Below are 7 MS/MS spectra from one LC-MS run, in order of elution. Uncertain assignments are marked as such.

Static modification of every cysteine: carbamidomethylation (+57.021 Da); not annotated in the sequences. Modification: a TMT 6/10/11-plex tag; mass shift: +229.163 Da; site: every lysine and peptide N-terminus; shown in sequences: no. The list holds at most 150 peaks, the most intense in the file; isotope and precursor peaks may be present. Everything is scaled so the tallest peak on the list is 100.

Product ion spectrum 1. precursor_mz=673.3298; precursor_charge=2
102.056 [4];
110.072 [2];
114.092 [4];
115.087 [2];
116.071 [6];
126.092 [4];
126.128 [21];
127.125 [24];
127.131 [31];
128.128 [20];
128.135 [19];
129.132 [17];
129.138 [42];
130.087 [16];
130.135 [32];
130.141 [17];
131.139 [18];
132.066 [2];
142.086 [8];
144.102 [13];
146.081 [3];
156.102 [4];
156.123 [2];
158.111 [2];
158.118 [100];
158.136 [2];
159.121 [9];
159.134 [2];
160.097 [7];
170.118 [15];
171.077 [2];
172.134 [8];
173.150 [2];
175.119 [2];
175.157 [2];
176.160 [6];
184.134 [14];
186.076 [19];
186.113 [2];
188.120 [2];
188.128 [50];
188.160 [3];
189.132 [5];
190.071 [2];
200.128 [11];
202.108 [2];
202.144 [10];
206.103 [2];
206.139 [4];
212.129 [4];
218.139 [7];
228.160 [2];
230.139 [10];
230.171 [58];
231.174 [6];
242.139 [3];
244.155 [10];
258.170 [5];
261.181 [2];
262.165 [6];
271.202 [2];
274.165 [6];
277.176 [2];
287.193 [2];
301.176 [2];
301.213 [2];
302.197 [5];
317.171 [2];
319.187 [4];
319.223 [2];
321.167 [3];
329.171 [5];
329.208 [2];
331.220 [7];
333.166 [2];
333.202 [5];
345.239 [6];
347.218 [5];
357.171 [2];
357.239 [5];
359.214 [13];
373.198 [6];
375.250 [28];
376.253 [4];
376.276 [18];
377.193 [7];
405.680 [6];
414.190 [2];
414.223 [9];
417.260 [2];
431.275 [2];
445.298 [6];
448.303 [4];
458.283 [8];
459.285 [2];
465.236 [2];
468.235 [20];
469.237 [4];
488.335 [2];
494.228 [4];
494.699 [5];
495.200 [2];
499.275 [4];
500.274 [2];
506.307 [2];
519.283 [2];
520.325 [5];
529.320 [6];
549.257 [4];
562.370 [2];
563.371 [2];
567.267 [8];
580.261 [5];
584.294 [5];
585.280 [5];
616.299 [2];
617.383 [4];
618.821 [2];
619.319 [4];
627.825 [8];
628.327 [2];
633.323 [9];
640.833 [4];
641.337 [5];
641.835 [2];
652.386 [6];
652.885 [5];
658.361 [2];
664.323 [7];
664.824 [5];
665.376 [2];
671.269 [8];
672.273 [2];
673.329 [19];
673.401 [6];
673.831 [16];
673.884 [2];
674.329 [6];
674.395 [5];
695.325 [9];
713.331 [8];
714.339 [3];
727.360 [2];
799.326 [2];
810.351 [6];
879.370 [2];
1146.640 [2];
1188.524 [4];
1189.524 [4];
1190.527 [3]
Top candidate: EVAENCK with a calcium ion in place of two protons (+37.947 Da) (unlocalised), possible
Peaks accounted for:
102.056 imm E
126.128 tag reporter
127.125 tag reporter
127.131 tag reporter
128.128 tag reporter
128.135 tag reporter
129.132 tag reporter
129.138 tag reporter
130.135 tag reporter
130.141 tag reporter
131.139 tag reporter
230.171 tag ion
231.174 tag ion M+1
331.220 a1
359.214 b1
376.276 y1
458.283 b2
459.285 b2 M+1
494.228 y6^2
519.283 y2-17
529.320 b3
633.323 y3-17
664.323 precursor-18^2
664.824 precursor-18^2 M+1
673.329 precursor^2
673.831 precursor^2 M+1
674.329 precursor^2 M+2
799.326 y4-18
810.351 b5

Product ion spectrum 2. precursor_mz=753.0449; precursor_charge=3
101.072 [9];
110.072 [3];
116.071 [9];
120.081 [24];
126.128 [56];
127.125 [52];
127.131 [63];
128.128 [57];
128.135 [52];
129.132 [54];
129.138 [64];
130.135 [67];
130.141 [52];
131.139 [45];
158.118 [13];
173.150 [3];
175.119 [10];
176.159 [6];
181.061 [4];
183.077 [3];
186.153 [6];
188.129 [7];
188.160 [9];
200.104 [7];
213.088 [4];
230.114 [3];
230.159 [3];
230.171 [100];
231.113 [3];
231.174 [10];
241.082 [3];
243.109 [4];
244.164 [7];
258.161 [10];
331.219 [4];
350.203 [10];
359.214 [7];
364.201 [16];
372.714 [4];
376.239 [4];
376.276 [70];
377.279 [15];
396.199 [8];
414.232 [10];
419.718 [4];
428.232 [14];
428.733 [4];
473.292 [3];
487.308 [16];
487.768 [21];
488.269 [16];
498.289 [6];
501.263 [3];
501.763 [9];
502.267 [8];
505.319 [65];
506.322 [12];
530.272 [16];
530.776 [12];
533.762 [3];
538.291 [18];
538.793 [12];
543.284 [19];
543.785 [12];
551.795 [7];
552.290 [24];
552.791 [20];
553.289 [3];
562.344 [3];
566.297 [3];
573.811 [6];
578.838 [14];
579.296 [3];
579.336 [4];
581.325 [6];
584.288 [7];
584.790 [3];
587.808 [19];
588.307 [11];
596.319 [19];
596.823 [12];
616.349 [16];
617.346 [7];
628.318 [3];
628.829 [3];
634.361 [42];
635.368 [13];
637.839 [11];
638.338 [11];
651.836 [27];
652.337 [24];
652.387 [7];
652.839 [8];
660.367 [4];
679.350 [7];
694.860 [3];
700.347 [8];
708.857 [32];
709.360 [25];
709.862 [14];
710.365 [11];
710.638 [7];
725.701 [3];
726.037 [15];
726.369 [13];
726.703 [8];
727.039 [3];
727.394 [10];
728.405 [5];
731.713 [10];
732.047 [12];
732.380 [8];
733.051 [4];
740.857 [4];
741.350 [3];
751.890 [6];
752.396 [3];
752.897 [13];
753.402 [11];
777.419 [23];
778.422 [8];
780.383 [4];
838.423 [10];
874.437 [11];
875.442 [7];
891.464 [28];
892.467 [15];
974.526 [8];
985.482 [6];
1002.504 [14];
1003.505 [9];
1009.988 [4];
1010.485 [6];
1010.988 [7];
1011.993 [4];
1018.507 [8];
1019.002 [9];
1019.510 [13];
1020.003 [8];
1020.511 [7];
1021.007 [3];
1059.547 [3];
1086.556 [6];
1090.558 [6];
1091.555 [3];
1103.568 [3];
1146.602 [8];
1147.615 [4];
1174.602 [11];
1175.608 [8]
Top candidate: ERM(+15.99)EQFTAQNE(+14.02)EEK, probable
Calculated mass: 2256.1098 Da; Error: +1.4 ppm; Explained intensity: 58%; Cleavages seen: 10 of 13; Taxon: Mus musculus
Peaks accounted for:
101.072 imm Q
120.081 imm F
126.128 tag reporter
127.125 tag reporter
127.131 tag reporter
128.128 tag reporter
128.135 tag reporter
129.132 tag reporter
129.138 tag reporter
130.135 tag reporter
130.141 tag reporter
131.139 tag reporter
230.171 tag ion
231.174 tag ion M+1
258.161 b2^2
331.219 a1
359.214 b1
376.276 y1
377.279 y1 M+1
396.199 b4^2
487.308 y2-18
498.289 b2-17
501.263 y6-18^2
505.319 y2
506.322 y2 M+1
533.762 b6^2
584.288 b7^2
584.790 b7^2 M+1
616.349 y3-18
617.346 y3-18 M+1
634.361 y3
635.368 y3 M+1
727.394 b4-64
731.713 precursor-64^3
732.047 precursor-64^3 M+1
732.380 precursor-64^3 M+2
740.857 b10^2
777.419 y4
778.422 y4 M+1
874.437 y5-17
875.442 y5-17 M+1
891.464 y5
892.467 y5 M+1
1002.504 y6-17
1003.505 y6-17 M+1
1090.558 y7
1091.555 y7 M+1
1103.568 b7-64
1174.602 b8-64
1175.608 b8-64 M+1

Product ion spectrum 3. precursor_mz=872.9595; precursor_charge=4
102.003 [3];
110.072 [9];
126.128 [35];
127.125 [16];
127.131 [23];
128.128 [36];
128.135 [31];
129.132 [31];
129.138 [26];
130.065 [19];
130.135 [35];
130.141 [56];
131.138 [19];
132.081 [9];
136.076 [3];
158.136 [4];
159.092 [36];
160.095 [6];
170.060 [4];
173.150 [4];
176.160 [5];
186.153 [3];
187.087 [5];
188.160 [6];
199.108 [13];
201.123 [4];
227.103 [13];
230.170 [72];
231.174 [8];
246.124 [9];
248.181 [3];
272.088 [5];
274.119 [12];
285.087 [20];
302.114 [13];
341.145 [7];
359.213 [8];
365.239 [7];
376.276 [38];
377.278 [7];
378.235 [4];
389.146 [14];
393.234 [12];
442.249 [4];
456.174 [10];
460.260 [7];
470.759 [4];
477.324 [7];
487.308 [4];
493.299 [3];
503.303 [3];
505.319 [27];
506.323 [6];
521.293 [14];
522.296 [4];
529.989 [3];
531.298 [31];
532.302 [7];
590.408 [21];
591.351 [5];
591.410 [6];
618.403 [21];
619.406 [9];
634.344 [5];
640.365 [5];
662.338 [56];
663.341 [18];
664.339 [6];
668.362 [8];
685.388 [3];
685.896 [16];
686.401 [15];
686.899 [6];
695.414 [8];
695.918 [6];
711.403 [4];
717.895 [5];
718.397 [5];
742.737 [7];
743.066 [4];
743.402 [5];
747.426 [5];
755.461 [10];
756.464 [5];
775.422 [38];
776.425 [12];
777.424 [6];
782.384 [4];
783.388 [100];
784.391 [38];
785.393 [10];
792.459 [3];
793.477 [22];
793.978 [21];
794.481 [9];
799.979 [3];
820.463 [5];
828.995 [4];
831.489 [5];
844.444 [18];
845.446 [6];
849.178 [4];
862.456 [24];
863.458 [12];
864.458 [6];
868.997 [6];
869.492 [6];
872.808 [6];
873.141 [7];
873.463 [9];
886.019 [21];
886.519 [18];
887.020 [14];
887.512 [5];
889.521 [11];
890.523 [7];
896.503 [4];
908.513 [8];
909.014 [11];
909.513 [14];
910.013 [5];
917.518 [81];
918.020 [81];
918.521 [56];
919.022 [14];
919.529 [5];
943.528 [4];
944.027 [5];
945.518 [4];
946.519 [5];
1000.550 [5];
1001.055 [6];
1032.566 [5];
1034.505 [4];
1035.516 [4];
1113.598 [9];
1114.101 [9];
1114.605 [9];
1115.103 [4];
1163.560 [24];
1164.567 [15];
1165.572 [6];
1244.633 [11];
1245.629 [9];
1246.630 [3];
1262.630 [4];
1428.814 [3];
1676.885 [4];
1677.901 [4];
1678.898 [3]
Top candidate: ETAMLSWDVPENDGGAPVKNYHIEK isolated at M+1, confident
Calculated mass: 3486.8062 Da; Explained intensity: 60%; Cleavages seen: 19 of 24; Taxon: Mus musculus
Peaks accounted for:
110.072 imm H
126.128 tag reporter
127.125 tag reporter
127.131 tag reporter
128.128 tag reporter
128.135 tag reporter
129.132 tag reporter
129.138 tag reporter
130.135 tag reporter
130.141 tag reporter
131.138 tag reporter
136.076 imm Y
159.092 imm W
160.095 imm W M+1
199.108 int. PE-28
201.123 int. LS
227.103 int. PE
230.170 tag ion
231.174 tag ion M+1
246.124 int. SW-28
274.119 int. SW
302.114 int. WD
341.145 int. PEN
359.213 b1
376.276 y1
377.278 y1 M+1
378.235 y4^2
389.146 int. SWD
442.249 b2-18
456.174 int. PEND
460.260 b2
487.308 y2-18
503.303 a3
505.319 y2
506.323 y2 M+1
531.298 b3
532.302 b3 M+1
618.403 y3
619.406 y3 M+1
634.344 a4
662.338 b4
663.341 b4 M+1
664.339 b4 M+2
695.414 y7^2
695.918 y7^2 M+1
742.737 y16^3
743.066 y16^3 M+1
743.402 y16^3 M+2
747.426 a5
755.461 y4
756.464 y4 M+1
775.422 b5
776.425 b5 M+1
777.424 b5 M+2
793.477 y9^2
793.978 y9^2 M+1
794.481 y9^2 M+2
828.995 y10^2
831.489 int. PVKNY
844.444 b6-18
845.446 b6-18 M+1
862.456 b6
863.458 b6 M+1
864.458 b6 M+2
886.019 y12^2
886.519 y12^2 M+1
887.020 y12^2 M+2
943.528 y13^2
944.027 y13^2 M+1
1000.550 y14^2
1001.055 y14^2 M+1
1032.566 y6
1113.598 y16^2
1114.101 y16^2 M+1
1114.605 y16^2 M+2
1115.103 y16^2 M+3
1163.560 b8
1164.567 b8 M+1
1165.572 b8 M+2
1262.630 b9

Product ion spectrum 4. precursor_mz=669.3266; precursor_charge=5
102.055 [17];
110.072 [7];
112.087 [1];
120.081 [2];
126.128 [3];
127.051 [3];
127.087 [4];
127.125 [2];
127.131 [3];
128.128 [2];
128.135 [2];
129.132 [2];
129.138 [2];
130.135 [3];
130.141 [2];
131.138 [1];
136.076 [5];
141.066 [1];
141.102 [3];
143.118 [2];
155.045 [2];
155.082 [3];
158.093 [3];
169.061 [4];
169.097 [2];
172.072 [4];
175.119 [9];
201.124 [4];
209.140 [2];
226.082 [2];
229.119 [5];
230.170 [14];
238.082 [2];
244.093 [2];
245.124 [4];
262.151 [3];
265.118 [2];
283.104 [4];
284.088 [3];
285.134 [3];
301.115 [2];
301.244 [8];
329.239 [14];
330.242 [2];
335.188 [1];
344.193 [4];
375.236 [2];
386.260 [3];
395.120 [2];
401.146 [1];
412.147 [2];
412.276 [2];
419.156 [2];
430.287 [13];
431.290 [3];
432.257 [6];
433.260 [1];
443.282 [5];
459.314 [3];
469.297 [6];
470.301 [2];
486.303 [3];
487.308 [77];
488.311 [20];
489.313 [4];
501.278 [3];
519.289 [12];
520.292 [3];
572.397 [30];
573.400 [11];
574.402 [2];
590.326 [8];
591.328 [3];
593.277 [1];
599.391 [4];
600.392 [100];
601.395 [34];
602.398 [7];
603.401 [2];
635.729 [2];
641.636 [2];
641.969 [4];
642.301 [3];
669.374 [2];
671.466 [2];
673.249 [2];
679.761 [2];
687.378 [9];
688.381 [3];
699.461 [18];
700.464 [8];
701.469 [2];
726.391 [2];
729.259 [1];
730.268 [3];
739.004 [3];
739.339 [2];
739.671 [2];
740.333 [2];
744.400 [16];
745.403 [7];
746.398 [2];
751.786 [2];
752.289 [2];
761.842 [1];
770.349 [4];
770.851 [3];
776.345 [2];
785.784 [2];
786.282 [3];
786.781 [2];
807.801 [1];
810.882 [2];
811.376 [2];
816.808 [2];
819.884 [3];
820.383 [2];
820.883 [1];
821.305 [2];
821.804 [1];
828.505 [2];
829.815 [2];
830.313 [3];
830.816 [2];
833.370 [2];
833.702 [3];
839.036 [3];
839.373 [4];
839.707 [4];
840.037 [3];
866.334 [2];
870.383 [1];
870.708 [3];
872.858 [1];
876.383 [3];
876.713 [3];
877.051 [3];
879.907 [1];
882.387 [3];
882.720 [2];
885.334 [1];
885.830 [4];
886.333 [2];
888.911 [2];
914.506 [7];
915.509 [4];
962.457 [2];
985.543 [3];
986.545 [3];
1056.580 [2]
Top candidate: VTGLVEGNEYEFHVMAENAAGIGPASGISR with a calcium ion in place of two protons (+37.947 Da); the site is not settled, probable
Taxon: Mus musculus
Peaks accounted for:
102.055 imm E
110.072 imm H
112.087 imm R-17
120.081 imm F
126.128 tag reporter
127.087 int. GP-28
127.125 tag reporter
127.131 tag reporter
128.128 tag reporter
128.135 tag reporter
129.132 tag reporter
129.138 tag reporter
130.135 tag reporter
130.141 tag reporter
131.138 tag reporter
136.076 imm Y
141.102 int. PA-28
155.082 int. GP
158.093 y1-17
169.097 int. PA
172.072 int. GN
175.119 y1
201.124 int. IS
226.082 int. NE-18
229.119 int. VE
230.170 tag ion
244.093 int. NE
245.124 y2-17
262.151 y2
283.104 int. EGN-18
285.134 int. FH
301.115 int. EGN
301.244 a1
329.239 b1
330.242 b1 M+1
335.188 y7-18^2
344.193 y7^2
375.236 y3
412.276 b2-18
430.287 b2
431.290 b2 M+1
432.257 y4
433.260 y4 M+1
459.314 a3
469.297 b3-18
470.301 b3-18 M+1
487.308 b3
488.311 b3 M+1
489.313 b3 M+2
501.278 y5-18
519.289 y5
520.292 y5 M+1
572.397 a4
573.400 a4 M+1
574.402 a4 M+2
590.326 y6
591.328 y6 M+1
600.392 b4
601.395 b4 M+1
602.398 b4 M+2
603.401 b4 M+3
641.636 y19^3
641.969 y19^3 M+1
642.301 y19^3 M+2
671.466 a5
687.378 y7
688.381 y7 M+1
699.461 b5
700.464 b5 M+1
701.469 b5 M+2
726.391 y8-18
739.004 y21^3
739.339 y21^3 M+1
739.671 y21^3 M+2
744.400 y8
745.403 y8 M+1
761.842 y16-17^2
770.349 y16^2
770.851 y16^2 M+1
810.882 y17-18^2
819.884 y17^2
820.383 y17^2 M+1
820.883 y17^2 M+2
828.505 b6
839.036 y24^3
839.373 y24^3 M+1
839.707 y24^3 M+2
840.037 y24^3 M+3
879.907 y18-17^2
914.506 y10
915.509 y10 M+1
985.543 y11
986.545 y11 M+1
1056.580 y12

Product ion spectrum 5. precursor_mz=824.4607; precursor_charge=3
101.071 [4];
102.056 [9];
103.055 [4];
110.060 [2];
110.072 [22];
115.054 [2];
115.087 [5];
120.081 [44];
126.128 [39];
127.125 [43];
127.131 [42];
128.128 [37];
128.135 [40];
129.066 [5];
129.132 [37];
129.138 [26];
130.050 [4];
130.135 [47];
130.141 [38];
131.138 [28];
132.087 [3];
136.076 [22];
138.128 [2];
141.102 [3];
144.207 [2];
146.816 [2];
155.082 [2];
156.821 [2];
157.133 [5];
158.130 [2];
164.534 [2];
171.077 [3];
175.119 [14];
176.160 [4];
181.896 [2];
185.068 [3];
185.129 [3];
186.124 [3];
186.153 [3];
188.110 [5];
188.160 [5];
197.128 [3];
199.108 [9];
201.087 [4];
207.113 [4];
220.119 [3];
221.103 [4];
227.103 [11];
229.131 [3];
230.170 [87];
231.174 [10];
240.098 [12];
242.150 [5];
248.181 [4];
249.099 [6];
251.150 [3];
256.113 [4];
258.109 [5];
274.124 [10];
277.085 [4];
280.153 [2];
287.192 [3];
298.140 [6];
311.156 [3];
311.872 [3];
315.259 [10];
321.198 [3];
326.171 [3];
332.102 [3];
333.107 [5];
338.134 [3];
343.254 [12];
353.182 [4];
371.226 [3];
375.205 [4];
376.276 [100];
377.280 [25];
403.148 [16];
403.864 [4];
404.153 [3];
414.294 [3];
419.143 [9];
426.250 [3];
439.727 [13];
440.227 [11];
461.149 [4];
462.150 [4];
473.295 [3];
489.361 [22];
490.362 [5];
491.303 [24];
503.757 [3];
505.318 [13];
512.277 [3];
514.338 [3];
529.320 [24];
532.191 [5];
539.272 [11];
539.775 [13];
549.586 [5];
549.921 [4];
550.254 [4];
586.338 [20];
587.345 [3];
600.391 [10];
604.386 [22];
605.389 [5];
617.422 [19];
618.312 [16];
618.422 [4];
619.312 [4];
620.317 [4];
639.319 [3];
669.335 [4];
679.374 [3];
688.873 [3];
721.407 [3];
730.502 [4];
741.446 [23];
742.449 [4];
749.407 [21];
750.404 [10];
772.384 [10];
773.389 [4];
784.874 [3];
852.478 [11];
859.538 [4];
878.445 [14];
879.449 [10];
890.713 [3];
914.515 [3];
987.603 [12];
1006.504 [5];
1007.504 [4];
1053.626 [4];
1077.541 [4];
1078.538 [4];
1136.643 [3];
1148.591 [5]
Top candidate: IADGYEQAARIAIQHLDK isolated at M+1, possible or IADGYEQAARIAIQ(+0.98)HLDK, unlikely
Either deamidation, or the instrument picked a heavier isotope.
Taxon: Mus musculus
Peaks accounted for (first sequence):
101.071 imm Q
102.056 imm E
110.072 imm H
126.128 tag reporter
127.125 tag reporter
127.131 tag reporter
128.128 tag reporter
128.135 tag reporter
129.132 tag reporter
129.138 tag reporter
130.135 tag reporter
130.141 tag reporter
131.138 tag reporter
136.076 imm Y
230.170 tag ion
231.174 tag ion M+1
315.259 a1
343.254 b1
371.226 y4^2
376.276 y1
377.280 y1 M+1
414.294 b2
426.250 y5-18^2
473.295 y2-18
491.303 y2
529.320 b3
586.338 b4
587.345 b4 M+1
604.386 y3
605.389 y3 M+1
721.407 a5
741.446 y4
742.449 y4 M+1
749.407 b5
750.404 b5 M+1
852.478 y5-17
878.445 b6
879.449 b6 M+1
1006.504 b7
1007.504 b7 M+1
1053.626 y7
1077.541 b8
1078.538 b8 M+1

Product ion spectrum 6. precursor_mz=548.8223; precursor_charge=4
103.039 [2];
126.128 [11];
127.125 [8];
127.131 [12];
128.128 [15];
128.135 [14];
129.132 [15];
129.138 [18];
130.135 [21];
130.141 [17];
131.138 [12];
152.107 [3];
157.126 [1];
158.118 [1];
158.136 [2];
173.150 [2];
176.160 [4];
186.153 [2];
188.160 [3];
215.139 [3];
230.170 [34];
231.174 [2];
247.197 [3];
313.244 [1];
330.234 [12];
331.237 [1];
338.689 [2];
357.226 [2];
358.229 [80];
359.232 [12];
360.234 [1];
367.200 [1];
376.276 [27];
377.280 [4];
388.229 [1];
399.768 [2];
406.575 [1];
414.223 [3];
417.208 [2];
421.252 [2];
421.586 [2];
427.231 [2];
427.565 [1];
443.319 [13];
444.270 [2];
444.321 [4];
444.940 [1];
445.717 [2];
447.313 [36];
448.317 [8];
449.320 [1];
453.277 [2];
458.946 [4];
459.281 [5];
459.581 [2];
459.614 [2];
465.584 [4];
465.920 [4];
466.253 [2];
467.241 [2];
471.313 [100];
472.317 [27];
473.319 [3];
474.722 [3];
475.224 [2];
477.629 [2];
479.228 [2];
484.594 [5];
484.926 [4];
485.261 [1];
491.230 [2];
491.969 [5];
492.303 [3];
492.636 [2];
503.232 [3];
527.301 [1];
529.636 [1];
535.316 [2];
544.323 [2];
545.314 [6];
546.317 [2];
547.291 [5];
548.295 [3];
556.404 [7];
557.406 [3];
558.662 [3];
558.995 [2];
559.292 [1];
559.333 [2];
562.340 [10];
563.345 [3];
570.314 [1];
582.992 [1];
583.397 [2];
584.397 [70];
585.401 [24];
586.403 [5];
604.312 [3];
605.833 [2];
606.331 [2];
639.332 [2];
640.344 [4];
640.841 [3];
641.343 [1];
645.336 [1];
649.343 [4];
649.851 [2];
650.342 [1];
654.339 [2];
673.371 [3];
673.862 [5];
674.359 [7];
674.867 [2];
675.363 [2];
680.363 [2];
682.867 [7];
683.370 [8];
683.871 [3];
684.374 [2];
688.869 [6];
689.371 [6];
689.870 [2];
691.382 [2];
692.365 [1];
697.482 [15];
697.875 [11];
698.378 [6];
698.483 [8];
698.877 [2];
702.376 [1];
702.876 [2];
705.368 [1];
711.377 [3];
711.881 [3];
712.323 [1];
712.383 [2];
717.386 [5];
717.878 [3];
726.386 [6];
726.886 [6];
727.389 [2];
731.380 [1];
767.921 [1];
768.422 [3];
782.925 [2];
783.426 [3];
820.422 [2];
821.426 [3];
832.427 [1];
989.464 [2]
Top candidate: QLLLTPSAVVIVEDAK with a calcium ion in place of two protons (+37.947 Da); the site is not settled, probable
Taxon: Mus musculus
Peaks accounted for:
126.128 tag reporter
127.125 tag reporter
127.131 tag reporter
128.128 tag reporter
128.135 tag reporter
129.132 tag reporter
129.138 tag reporter
130.135 tag reporter
130.141 tag reporter
131.138 tag reporter
215.139 int. LT
230.170 tag ion
231.174 tag ion M+1
330.234 a1
331.237 a1 M+1
358.229 b1
359.232 b1 M+1
360.234 b1 M+2
376.276 y1
377.280 y1 M+1
443.319 a2
444.321 a2 M+1
447.313 y2
448.317 y2 M+1
449.320 y2 M+2
471.313 b2
472.317 b2 M+1
473.319 b2 M+2
544.323 precursor-18^4
545.314 y3-17
546.317 y3-17 M+1
556.404 a3
557.406 a3 M+1
562.340 y3
563.345 y3 M+1
570.314 y8^2
584.397 b3
585.401 b3 M+1
586.403 b3 M+2
605.833 y9^2
606.331 y9^2 M+1
640.344 y10-18^2
640.841 y10-18^2 M+1
641.343 y10-18^2 M+2
649.343 y10^2
688.869 y11-18^2
689.371 y11-18^2 M+1
689.870 y11-18^2 M+2
697.482 b4
697.875 y11^2
698.378 y11^2 M+1
698.483 b4 M+1
698.877 y11^2 M+2

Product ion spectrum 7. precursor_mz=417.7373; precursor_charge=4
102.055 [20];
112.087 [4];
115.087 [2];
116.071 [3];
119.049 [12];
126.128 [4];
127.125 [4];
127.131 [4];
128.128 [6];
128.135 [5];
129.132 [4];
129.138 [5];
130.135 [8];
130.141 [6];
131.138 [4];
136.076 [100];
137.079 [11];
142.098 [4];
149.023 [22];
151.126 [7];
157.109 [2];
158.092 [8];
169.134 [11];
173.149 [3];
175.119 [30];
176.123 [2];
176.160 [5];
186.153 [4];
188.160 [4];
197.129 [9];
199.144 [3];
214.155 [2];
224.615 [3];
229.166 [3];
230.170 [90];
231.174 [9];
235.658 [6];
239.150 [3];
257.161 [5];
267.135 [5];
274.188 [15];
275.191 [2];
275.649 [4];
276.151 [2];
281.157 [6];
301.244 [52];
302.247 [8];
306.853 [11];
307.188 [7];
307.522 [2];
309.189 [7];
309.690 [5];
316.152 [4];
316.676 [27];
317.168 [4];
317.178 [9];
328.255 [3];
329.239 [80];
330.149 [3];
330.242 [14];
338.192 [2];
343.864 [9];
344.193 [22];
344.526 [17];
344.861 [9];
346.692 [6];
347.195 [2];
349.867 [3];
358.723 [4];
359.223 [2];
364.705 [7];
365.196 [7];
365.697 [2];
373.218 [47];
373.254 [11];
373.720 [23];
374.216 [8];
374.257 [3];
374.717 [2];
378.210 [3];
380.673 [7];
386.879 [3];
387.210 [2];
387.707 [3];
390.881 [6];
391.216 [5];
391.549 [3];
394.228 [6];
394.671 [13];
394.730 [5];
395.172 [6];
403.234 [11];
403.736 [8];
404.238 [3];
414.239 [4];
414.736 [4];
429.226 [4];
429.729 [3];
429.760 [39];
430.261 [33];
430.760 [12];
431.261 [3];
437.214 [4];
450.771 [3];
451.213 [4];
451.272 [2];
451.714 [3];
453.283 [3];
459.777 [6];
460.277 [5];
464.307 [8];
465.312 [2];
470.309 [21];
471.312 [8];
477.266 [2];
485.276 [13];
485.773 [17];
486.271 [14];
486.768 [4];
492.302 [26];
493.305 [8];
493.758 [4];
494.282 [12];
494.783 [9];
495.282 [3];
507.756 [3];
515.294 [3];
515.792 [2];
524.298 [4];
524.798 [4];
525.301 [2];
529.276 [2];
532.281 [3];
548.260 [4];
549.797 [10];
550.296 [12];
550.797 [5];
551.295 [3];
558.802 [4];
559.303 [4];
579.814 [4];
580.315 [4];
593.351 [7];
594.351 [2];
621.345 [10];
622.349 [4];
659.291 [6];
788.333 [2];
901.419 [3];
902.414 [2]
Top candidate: VYEELLAIPVVR with a calcium ion in place of two protons (+37.947 Da) (unlocalised), probable
Taxon: Mus musculus
Peaks accounted for:
102.055 imm E
112.087 imm R-17
126.128 tag reporter
127.125 tag reporter
127.131 tag reporter
128.128 tag reporter
128.135 tag reporter
129.132 tag reporter
129.138 tag reporter
130.135 tag reporter
130.141 tag reporter
131.138 tag reporter
136.076 imm Y
137.079 imm Y M+1
157.109 y1-18
158.092 y1-17
175.119 y1
176.123 y1 M+1
230.170 tag ion
231.174 tag ion M+1
235.658 y4^2
257.161 y2-17
274.188 y2
275.191 y2 M+1
301.244 a1
302.247 a1 M+1
329.239 b1
330.242 b1 M+1
373.254 y3
374.257 y3 M+1
453.283 y4-17
464.307 a2
465.312 a2 M+1
470.309 y4
471.312 y4 M+1
492.302 b2
493.305 b2 M+1
515.294 y9-18^2
515.792 y9-18^2 M+1
524.298 y9^2
524.798 y9^2 M+1
525.301 y9^2 M+2
579.814 y10-18^2
580.315 y10-18^2 M+1
593.351 a3
594.351 a3 M+1
621.345 b3
622.349 b3 M+1
788.333 b4
901.419 b5

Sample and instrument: Organism: Mus musculus. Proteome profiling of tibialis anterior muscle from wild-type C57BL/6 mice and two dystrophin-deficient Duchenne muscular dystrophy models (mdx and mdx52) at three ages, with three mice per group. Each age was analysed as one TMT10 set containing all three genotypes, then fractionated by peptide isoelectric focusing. The sample: strain: C57BL/6 background; material: tibialis anterior muscle; health: mixed: healthy and Duchenne muscular dystrophy models; time: 80 weeks of age; multiplexed genotypes: wild type, mdx, mdx52 (3 mice each); fraction: IEF fraction 48. The digesting enzyme was trypsin. The fragmentation method was HCD, and the measurements were made on Q Exactive.